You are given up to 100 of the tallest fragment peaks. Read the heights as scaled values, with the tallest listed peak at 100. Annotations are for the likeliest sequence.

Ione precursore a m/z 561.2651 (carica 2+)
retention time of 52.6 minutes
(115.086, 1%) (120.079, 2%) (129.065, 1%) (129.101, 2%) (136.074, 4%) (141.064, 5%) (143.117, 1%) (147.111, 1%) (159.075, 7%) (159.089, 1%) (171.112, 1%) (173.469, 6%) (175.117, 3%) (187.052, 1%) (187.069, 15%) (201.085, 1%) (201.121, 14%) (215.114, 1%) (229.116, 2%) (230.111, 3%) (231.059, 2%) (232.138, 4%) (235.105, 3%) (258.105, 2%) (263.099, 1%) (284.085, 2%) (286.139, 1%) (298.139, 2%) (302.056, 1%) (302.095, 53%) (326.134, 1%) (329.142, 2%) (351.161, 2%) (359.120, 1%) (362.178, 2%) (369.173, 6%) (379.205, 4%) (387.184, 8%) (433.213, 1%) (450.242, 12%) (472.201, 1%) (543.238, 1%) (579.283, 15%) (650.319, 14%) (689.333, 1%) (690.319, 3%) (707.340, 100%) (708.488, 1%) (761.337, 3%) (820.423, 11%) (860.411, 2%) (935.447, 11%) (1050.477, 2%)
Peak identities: 175.117 -> y1, 232.138 -> y2, 379.205 -> y3, 450.242 -> y4, 579.283 -> y5, 650.319 -> y6, 707.340 -> y7, 820.423 -> y8, 935.447 -> y9, 1050.477 -> y10, 187.069 -> b2, 302.095 -> b3, 472.201 -> b5, 543.238 -> b6, 215.114 -> y2-NH3, 362.178 -> y3-NH3, 433.213 -> y4-NH3, 689.333 -> y7-H2O, 690.319 -> y7-NH3, 284.085 -> b3-H2O, 159.075 -> a2, 129.065 -> internal GA, 143.117 -> internal IG-CO, 171.112 -> internal IG, 201.085 -> internal AE, 201.121 -> internal DI-CO, 229.116 -> internal DI, 231.059 -> internal DD, 258.105 -> internal GAE, 286.139 -> internal DIG, 329.142 -> internal GAEA, 120.079 -> immonium F
Ranked matches:
1) ADDIGAEAFGR, probability 0.99
Modifications: none; Molecular formula: C47H72N14O18; Monoisotopic mass: 1120.5149 Da; Precursor error: +0.7 ppm; Cleavages seen: 10 of 10; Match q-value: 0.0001; Source protein: Hemoglobin subunit alpha (ROHU_017595, A0A498MPP4); Protein positions: 22-32; Order not shown by the fragments: none

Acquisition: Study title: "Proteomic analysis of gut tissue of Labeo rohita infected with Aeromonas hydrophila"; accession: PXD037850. The sample analysed here came from Labeo rohita. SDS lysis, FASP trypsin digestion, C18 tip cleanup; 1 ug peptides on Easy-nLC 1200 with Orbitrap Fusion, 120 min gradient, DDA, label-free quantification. Experimental condition: material: intestine tissue; treatment: vehicle (PBS injection); time: 48 hours post infection. The digest was prepared with trypsin. The instrument in this experiment was Orbitrap Fusion; ions were fragmented by HCD.